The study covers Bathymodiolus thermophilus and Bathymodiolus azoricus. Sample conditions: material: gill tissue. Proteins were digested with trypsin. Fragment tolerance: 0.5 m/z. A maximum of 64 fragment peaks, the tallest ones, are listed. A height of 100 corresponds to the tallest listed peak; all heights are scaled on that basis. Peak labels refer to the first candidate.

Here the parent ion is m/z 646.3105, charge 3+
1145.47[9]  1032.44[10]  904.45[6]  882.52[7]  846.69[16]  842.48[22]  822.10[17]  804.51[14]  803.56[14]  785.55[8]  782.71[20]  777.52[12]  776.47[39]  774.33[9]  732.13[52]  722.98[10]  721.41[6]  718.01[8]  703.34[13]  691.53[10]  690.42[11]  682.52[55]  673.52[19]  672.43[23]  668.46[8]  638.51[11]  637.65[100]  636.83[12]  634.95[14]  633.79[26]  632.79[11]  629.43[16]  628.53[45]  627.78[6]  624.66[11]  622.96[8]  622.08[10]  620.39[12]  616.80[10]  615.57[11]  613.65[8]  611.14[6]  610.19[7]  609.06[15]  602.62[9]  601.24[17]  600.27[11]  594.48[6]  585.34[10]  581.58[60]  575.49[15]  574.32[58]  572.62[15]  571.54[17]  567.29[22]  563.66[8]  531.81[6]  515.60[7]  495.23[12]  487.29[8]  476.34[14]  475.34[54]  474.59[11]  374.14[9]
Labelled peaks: 374.14 -> y3 +QAR, 475.34 -> y4 +T, 574.32 -> y5 +V, 776.47 -> y7 +MA, 624.66 -> y11²⁺, 822.10 -> y14²⁺ +EHE, 690.42 -> b5, 474.59 -> b7²⁺ +KE, 581.58 -> b9²⁺ +TL, 682.52 -> b11²⁺ +MA, 732.13 -> b12²⁺ +V, 782.71 -> b13²⁺ +T, 846.69 -> b14²⁺ +Q, 476.34 -> y4 M+1, 575.49 -> y5 M+1, 777.52 -> y7 M+1
Best candidate: YMEHEKETLMAVTQAR
ID confidence: 90%
Other candidates: nothing close
PTMs: none
Monoisotopic mass: 1935.9183 Da
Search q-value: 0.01